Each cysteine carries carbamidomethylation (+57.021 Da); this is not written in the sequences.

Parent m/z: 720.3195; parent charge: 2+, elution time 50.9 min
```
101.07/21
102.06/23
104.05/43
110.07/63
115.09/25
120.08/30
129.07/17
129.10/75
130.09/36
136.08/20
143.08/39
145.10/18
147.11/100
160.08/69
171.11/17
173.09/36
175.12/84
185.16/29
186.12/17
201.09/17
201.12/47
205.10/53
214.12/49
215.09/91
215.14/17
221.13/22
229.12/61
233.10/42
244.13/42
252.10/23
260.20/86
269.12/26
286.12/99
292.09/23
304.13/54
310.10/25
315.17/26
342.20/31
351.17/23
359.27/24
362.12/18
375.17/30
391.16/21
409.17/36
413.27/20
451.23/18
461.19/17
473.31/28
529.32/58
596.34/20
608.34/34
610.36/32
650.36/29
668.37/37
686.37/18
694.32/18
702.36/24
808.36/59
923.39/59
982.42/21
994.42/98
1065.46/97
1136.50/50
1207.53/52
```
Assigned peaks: y1 +R 175.12 | y3 +FE 451.23 | y5 +NE 694.32 | y6 +N 808.36 | y7 +D 923.39 | y8 +A 994.42 | y9 +A 1065.46 | y10 +A 1136.50 | y11 +A 1207.53 | b2 +MT 233.10 | b3 +A 304.13 | b4 +A 375.17 | b2-H2O 215.09 | b3-H2O 286.12 | a2 205.10 | AAA internal 214.12 | TAA internal 244.13 | TAAA internal 315.17 | NEF internal 391.16 | imm(E) 102.06 | imm(M) 104.05 | imm(F) 120.08
Proposed peptide: MTAAAADNNEFER
How sure: 0.99
Mods: none
Chemical formula: C58H90N18O23S
Cleavages seen: 9 of 12
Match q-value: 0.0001
From protein: Intron-binding protein aquarius (emb-4, Q9U1Q7)
Location: 202-214
Species: Caenorhabditis elegans
Observed mass: 1438.624 Da
Order taken from the database: M1-T2, N9-E10, F11-E12

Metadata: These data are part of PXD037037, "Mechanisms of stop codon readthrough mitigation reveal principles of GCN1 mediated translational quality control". Species in the dataset: Caenorhabditis elegans and Homo sapiens. Peptides were generated by digestion with trypsin. Recorded with HCD fragmentation (instrument: Q Exactive HF).